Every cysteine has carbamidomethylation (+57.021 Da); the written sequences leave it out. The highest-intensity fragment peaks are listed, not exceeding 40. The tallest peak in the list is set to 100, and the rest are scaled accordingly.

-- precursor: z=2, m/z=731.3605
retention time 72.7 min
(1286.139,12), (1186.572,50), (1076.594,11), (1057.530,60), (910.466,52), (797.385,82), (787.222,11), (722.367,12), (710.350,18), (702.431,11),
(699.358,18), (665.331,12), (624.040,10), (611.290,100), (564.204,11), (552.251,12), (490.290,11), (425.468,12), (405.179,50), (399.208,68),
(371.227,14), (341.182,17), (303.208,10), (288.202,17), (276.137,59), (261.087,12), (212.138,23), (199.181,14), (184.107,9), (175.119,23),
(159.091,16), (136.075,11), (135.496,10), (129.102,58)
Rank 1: M(ox)KEFLSVPDHSR, 0.99
Modified residues: oxidation on M1
Theoretical neutral mass: 1460.7082 Da
Precursor mass error: -1.2 ppm
Bond coverage: 8 of 11
From protein: Enoyl-CoA delta isomerase 1, mitochondrial (TRIADDRAFT_31655, B3S9B8)
Location: 180-191
Precursor neutral mass: 1460.706 Da
Ions assigned:
(1286.139,12) (unknown), (1186.572,50) (y10), (1076.594,11) (unknown), (1057.530,60) (y9), (910.466,52) (y8), (797.385,82) (y7), (787.222,11) (unknown), (722.367,12) (precursor-H2O++), (710.350,18) (y6), (702.431,11) (unknown),
(699.358,18) (precursor-CH4SO++), (665.331,12) (b5), (624.040,10) (unknown), (611.290,100) (y5), (564.204,11) (unknown), (552.251,12) (b4), (490.290,11) (unknown), (425.468,12) (unknown), (405.179,50) (b3), (399.208,68) (y3),
(371.227,14) (unknown), (341.182,17) (b3-CH4SO), (303.208,10) (unknown), (288.202,17) (unknown), (276.137,59) (b2), (261.087,12) (unknown), (212.138,23) (b2-CH4SO), (199.181,14) (unknown), (184.107,9) (unknown), (175.119,23) (y1),
(159.091,16) (unknown), (136.075,11) (unknown), (135.496,10) (unknown), (129.102,58) (unknown)

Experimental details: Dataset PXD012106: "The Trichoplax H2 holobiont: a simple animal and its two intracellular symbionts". The analysed material came from Trichoplax sp. H2. The sample: material: whole animals. Proteolysis: trypsin. Spectra from Q Exactive, fragmentation method HCD.